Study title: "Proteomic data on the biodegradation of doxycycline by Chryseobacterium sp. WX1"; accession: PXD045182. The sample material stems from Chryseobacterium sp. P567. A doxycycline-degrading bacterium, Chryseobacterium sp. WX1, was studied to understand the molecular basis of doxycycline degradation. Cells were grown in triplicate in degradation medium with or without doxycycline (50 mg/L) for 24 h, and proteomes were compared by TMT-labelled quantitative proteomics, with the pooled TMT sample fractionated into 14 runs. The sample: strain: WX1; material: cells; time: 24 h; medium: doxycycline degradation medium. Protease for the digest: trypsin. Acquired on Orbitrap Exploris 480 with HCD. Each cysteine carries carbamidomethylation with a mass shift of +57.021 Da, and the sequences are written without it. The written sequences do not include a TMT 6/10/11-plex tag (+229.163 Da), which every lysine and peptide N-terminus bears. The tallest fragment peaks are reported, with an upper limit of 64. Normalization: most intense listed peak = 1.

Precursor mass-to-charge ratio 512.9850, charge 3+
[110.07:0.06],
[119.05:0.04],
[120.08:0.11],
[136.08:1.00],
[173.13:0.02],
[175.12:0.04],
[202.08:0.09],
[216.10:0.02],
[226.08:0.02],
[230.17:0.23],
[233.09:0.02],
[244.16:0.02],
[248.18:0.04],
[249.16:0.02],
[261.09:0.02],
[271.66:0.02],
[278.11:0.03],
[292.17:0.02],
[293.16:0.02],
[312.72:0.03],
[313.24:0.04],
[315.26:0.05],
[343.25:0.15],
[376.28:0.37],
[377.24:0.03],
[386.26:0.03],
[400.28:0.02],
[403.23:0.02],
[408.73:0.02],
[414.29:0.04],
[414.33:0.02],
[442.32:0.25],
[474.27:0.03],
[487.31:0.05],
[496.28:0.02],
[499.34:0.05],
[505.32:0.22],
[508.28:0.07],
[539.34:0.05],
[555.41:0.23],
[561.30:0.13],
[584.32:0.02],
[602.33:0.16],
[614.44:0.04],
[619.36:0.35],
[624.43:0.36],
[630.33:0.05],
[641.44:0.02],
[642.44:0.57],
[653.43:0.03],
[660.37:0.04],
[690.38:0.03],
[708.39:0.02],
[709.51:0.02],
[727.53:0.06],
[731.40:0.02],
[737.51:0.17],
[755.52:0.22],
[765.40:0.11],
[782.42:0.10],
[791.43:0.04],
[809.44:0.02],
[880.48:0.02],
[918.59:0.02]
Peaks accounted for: y1 +K = 376.28; y2 +E = 505.32; y3 +N = 619.36; y4 +Y = 782.42; b1 +I = 343.25; b2 +V = 442.32; b3 +L = 555.41; b4 +S = 642.44; b5 +L = 755.52; b6 +Y = 918.59; y2-H2O = 487.31; y2-H2O 2+ = 244.16; y3-NH3 = 602.33; y4-NH3 = 765.40; b4-H2O = 624.43; b5-H2O = 737.51; a1 = 315.26; a2 = 414.33; a4 = 614.44; a5 = 727.53; int. YN = 278.11; immonium Y = 136.08; tag ion = 230.17
Likeliest peptide: IVLSLYNEK
Match probability: 99%
PTMs: only the fixed ones
Molecular formula: C66[13C]8H123N13[15N]2O19
Matched intensity: 77%
Bond coverage: 8 of 8
Observed mass: 1535.933 Da
Order not fixed by the main ion series: none